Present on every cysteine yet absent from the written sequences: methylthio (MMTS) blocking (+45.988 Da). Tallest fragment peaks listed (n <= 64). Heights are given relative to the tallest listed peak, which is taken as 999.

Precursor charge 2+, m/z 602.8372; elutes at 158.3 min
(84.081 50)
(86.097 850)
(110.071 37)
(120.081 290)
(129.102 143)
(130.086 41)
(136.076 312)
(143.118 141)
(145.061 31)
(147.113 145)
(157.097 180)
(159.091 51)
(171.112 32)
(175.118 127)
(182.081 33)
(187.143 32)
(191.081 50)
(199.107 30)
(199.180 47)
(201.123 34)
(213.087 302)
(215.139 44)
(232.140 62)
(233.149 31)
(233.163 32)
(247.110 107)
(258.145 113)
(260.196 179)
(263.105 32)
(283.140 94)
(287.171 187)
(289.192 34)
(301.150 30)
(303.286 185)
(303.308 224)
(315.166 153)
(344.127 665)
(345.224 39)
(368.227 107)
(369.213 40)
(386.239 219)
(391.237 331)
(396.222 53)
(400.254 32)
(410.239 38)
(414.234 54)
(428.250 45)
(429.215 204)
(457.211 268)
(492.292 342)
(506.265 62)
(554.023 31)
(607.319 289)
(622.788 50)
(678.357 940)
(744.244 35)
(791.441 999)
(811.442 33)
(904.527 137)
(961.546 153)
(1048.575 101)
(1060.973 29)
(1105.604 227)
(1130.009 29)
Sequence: VGSGLLADFLGR, 99%
Modified residues: none
Formula: C54H89N15O16
Calculated monoisotopic mass: 1203.6612 Da
Share of listed intensity explained: 58%
Protein: Transcription factor Gibbin (Ahdc1, Q6PAL7)
Marked peaks: 86.097 imm. L/I, 120.081 imm. F, 129.102 a2, 143.118 int. GL-CO, 145.061 int. GS, 157.097 b2, 171.112 int. GL, 175.118 y1, 232.140 y2, 258.145 int. SGL, 263.105 int. DF, 283.140 b4-H2O, 301.150 b4, 315.166 int. GSGL, 345.224 y3, 386.239 a5, 396.222 y7^2, 414.234 b5, 492.292 y4, 607.319 y5, 678.357 y6, 791.441 y7, 904.527 y8, 961.546 y9, 1048.575 y10, 1105.604 y11

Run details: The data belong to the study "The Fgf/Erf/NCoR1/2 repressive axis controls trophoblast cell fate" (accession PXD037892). Organism: Mus musculus. Sample conditions: strain: TSGFP trophoblast stem cell line; material: trophoblast stem cells; genotype: Tbl1x-3xFlag overexpression; treatment: PD0325901; dose: 3 µM; extract: anti-FLAG co-immunoprecipitation of nuclear extract, on-bead digest; method: Q Exactive HF. Enzyme: trypsin. Fragmentation was carried out by HCD.